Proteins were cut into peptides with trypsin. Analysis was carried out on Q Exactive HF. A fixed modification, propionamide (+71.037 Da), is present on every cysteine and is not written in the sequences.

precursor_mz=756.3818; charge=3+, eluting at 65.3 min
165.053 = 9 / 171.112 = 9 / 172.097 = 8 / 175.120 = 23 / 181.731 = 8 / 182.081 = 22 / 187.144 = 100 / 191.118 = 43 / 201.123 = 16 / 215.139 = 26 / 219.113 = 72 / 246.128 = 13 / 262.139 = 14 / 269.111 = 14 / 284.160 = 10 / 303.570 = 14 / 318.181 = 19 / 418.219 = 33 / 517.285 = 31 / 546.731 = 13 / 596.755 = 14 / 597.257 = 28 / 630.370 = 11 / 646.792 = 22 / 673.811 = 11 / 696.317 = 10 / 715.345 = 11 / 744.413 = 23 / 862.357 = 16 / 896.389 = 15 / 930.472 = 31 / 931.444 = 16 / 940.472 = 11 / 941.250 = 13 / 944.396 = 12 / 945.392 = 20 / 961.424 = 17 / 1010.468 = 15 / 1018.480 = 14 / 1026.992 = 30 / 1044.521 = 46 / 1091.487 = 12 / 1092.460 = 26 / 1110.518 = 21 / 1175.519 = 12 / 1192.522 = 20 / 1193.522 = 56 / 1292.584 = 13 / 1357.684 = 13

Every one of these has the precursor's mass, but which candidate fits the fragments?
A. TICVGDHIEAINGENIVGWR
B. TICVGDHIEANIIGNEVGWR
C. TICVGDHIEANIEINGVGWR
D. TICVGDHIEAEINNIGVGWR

Candidate A.

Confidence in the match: 99%
Assignments: 175.120 [y1] | 418.219 [y3] | 517.285 [y4] | 630.370 [y5] | 744.413 [y6] | 930.472 [y8] | 1044.521 [y9] | 1357.684 [y12] | 1026.992 [y18^2+] | 215.139 [b2] | 1110.518 [b10] | 1018.480 [y18-NH3^2+] | 187.144 [a2]